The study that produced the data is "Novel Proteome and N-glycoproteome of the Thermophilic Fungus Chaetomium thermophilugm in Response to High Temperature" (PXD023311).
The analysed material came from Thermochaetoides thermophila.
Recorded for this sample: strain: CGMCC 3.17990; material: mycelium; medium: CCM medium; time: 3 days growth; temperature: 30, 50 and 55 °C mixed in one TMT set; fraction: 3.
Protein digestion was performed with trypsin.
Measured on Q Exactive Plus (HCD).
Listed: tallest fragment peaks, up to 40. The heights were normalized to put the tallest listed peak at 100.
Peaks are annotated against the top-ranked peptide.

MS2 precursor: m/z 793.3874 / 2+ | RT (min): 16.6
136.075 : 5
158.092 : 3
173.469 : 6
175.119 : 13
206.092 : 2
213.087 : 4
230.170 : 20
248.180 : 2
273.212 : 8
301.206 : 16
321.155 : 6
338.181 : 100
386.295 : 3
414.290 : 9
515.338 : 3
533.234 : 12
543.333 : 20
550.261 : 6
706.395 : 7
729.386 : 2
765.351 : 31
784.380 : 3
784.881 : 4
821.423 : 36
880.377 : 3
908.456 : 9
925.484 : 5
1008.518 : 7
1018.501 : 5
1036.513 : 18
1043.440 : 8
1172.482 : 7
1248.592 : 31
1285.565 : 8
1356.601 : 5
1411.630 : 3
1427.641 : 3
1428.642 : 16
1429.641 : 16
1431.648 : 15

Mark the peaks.
175.119 -> y1 | 338.181 -> y2 | 550.261 -> y4 | 765.351 -> y6 | 880.377 -> y7 | 1043.440 -> y8 | 1172.482 -> y9 | 1285.565 -> y10 | 301.206 -> b1 | 414.290 -> b2 | 543.333 -> b3 | 706.395 -> b4 | 821.423 -> b5 | 908.456 -> b6 | 1036.513 -> b7 | 1248.592 -> b9 | 158.092 -> y1-NH3 | 321.155 -> y2-NH3 | 533.234 -> y4-NH3 | 1018.501 -> b7-H2O | 273.212 -> a1 | 386.295 -> a2 | 515.338 -> a3 | 1008.518 -> a7 | 784.380 -> precursor-H2O^2 | 784.881 -> precursor-NH3^2 | 213.087 -> PD internal | 136.075 -> imm(Y) | 230.170 -> whole tag

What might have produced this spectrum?
(tmt)-ALEYN(deam)SQPDYR (99%)

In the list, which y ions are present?
y1, y2, y4, y6, y7, y8, y9 and y10.